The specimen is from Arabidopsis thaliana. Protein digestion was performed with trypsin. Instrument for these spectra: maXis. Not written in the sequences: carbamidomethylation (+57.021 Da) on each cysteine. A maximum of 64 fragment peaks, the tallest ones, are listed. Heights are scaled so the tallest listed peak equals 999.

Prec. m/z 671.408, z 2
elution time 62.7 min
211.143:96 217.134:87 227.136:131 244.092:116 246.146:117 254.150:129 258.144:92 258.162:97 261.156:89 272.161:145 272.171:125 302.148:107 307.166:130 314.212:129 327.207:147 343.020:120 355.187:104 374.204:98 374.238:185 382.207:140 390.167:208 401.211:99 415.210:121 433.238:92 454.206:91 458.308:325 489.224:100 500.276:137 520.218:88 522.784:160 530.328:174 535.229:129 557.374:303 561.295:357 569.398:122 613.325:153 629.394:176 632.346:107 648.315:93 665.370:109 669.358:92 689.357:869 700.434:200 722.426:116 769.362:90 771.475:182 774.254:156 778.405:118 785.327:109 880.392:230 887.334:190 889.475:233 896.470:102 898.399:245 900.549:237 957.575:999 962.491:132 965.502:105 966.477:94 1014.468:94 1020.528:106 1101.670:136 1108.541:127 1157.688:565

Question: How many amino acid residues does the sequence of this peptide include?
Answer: A total of 13 residues.

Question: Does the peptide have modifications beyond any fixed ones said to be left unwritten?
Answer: None.

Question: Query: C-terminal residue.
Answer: Arginine [R].

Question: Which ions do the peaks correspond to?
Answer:
y4 458.31
y5 557.37
y8 900.55
y9 957.58
y11 1157.69
b3 272.16
b3-18 254.15

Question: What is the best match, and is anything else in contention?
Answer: {"AISLGETLVLLGR": 0.99}
Probable co-eluting peptide: ASVANVAPWVMTVGAGTLDR/3 at m/z 672.35, with b3 258.14, y5 561.30, y7 689.36, y9 889.48